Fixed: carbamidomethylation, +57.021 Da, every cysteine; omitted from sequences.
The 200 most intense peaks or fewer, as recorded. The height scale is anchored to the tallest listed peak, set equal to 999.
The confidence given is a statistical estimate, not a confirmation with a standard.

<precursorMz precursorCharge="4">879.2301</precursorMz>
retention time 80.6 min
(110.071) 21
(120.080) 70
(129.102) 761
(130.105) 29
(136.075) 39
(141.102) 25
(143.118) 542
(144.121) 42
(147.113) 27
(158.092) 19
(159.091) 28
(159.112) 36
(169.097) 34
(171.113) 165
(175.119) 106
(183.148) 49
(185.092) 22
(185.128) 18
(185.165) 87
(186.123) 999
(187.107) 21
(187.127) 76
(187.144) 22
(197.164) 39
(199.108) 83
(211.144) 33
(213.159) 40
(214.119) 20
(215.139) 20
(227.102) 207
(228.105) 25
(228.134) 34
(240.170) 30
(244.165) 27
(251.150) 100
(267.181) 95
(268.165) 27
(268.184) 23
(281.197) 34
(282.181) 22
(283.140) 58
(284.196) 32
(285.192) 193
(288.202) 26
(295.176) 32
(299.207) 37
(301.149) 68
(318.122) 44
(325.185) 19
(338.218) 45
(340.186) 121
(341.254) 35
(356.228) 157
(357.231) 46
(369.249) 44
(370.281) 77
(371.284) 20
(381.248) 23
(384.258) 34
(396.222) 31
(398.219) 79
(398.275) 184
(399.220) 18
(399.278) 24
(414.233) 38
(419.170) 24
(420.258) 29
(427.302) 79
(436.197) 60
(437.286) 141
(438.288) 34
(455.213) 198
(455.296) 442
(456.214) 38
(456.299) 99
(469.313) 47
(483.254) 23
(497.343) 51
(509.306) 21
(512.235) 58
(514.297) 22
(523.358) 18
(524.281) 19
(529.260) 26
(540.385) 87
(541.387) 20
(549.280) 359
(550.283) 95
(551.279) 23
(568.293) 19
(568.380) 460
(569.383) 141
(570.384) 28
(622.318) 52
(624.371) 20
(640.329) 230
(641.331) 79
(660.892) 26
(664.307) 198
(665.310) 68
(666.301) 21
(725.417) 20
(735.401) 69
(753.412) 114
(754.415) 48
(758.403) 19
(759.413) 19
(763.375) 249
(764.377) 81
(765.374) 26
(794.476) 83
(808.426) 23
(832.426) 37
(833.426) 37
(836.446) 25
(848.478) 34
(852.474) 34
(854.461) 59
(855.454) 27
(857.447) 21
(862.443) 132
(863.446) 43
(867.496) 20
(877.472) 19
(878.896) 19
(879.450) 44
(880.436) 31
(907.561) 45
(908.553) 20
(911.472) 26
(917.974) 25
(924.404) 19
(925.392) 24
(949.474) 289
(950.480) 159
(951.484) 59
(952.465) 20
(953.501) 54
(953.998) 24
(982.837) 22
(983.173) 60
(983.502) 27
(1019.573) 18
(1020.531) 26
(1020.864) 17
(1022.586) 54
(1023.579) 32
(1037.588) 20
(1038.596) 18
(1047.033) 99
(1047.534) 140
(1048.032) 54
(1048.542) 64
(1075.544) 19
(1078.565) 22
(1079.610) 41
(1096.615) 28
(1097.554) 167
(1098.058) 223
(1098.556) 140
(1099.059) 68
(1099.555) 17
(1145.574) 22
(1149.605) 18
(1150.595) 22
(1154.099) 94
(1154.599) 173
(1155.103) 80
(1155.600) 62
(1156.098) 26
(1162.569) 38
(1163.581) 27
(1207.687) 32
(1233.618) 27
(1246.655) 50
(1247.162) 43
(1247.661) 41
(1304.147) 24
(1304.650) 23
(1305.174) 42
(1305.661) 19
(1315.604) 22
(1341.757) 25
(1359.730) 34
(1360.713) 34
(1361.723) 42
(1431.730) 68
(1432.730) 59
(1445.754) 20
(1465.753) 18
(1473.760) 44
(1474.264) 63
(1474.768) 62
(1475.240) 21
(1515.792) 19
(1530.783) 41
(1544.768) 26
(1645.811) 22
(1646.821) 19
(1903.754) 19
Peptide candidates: {"AVGKVIPELN[+0.9840]GKLTGMAFRVPTANVSVVDLTCR": "confident, 99%"}
Molecular formula: C154H261N43O46S2 | Mass error: +1.9 ppm | Matched intensity: 72% | Protein's organism: Homo sapiens
Fragment assignments: 175.119 is y1, 436.197 is y3, 549.280 is y4, 664.307 is y5, 763.375 is y6, 862.443 is y7, 949.474 is y8, 1233.618 is y11, 1431.730 is y13, 1530.783 is y14, 1047.033 is y19^2+, 1097.554 is y20^2+, 1154.099 is y21^2+, 1246.655 is y23^2+, 1360.713 is y25^2+, 1473.760 is y27^2+, 982.837 is y27^3+, 1020.531 is y28^3+, 171.113 is b2, 228.134 is b3, 356.228 is b4, 455.296 is b5, 568.380 is b6, 794.476 is b8, 907.561 is b9, 1022.586 is b10, 1079.610 is b11, 660.892 is b13^2+, 158.092 is y1-NH3, 318.122 is y2-NH3, 419.170 is y3-NH3, 338.218 is b4-H2O, 437.286 is b5-H2O, 143.118 is a2, 427.302 is a5, 540.385 is a6, 159.112 is VS-CO internal, 169.097 is VS-H2O internal, 183.148 is IP-CO internal, 185.165 is VI-CO internal, 186.123 is GK internal, 187.107 is VS internal, 187.144 is LT-CO internal, 199.108 is PT internal, 211.144 is IP internal, 213.159 is VI internal, 214.119 is NV internal, 215.139 is LT internal, 227.102 is PE internal, 285.192 is VGK internal, 299.207 is GKL internal, 301.149 is N[+0.9840]GK internal, 340.186 is IPE internal, 341.254 is KVI internal, 384.258 is VGKV internal, 398.275 is GKVI internal, 414.233 is LN[+0.9840]GK internal, 455.213 is PELN[+0.9840] internal, 483.254 is PTANV internal, 512.235 is PELN[+0.9840]G internal, 640.329 is PELN[+0.9840]GK internal, 120.080 is immonium F, 144.121 is a2 M+1, 187.127 is GK internal M+1, 228.105 is PE internal M+1, 357.231 is b4 M+1, 399.278 is GKVI internal M+1, 438.288 is b5-H2O M+1, 456.214 is PELN[+0.9840] internal M+1, 456.299 is b5 M+1, 541.387 is a6 M+1, 550.283 is y4 M+1, 569.383 is b6 M+1, 570.384 is b6 M+2, 641.331 is PELN[+0.9840]GK internal M+1, 665.310 is y5 M+1, 764.377 is y6 M+1, 765.374 is y6 M+2, 863.446 is y7 M+1, 950.480 is y8 M+1, 951.484 is y8 M+2, 983.173 is y27^3+ M+1, 983.502 is y27^3+ M+2, 1020.864 is y28^3+ M+1, 1047.534 is y19^2+ M+1, 1048.032 is y19^2+ M+2, 1048.542 is y19^2+ M+3, 1098.058 is y20^2+ M+1, 1098.556 is y20^2+ M+2, 1099.059 is y20^2+ M+3, 1154.599 is y21^2+ M+1, 1155.103 is y21^2+ M+2, 1155.600 is y21^2+ M+3, 1247.162 is y23^2+ M+1, 1247.661 is y23^2+ M+2, 1432.730 is y13 M+1, 1474.264 is y27^2+ M+1, 1474.768 is y27^2+ M+2

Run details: Origin (species): Homo sapiens. Recorded for this sample: clinical group: histologically normal; time: adult; material: rectum; extract: basic reversed-phase peptide fractionation; method: basic reversed-phase fractionation, LTQ Orbitrap Elite; fraction: 07. enzyme=trypsin. The peptide ions were fragmented by HCD.